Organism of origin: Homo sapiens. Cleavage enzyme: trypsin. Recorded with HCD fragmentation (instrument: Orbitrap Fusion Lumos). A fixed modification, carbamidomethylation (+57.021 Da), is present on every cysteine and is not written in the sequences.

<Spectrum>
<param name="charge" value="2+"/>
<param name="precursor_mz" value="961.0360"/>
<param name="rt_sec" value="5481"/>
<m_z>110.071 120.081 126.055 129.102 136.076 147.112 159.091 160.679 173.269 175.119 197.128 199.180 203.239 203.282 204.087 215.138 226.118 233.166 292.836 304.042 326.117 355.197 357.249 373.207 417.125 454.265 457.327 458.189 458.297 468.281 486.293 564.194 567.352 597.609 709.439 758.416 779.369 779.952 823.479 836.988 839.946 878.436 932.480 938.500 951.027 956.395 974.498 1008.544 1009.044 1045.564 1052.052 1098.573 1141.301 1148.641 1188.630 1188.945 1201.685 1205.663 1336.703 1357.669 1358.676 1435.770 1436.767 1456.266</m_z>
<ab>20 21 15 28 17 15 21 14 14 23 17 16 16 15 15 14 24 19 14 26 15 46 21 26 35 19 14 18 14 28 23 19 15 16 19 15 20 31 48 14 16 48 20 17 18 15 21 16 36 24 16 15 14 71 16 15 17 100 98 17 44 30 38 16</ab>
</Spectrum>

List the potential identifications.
{"SALTLVMGPLDNPNPILR": "99%"}

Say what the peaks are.
ion	m/z
y11	1205.66
y12	1336.70
y10	1148.64
y7	823.48
b4-H2O	355.20
y13 13C	1436.77
y13	1435.77
b5-H2O	468.28
b4	373.21
b5	486.29
y1	175.12
y6	709.44
y8	938.50
y11-NH3	1188.63
b6-H2O	567.35
a5	458.30

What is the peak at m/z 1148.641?
The signal at m/z 1148.641 is annotated y10: the last 10 residues (PLDNPNPILR), charge 1+.

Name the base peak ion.
At m/z 1205.663: y11, corresponding to the last 11 residues (GPLDNPNPILR), charge 1+.

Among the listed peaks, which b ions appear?
b4 and b5.

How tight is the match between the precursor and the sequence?
Error in ppm: +3.7 (calculated m/z 961.0324).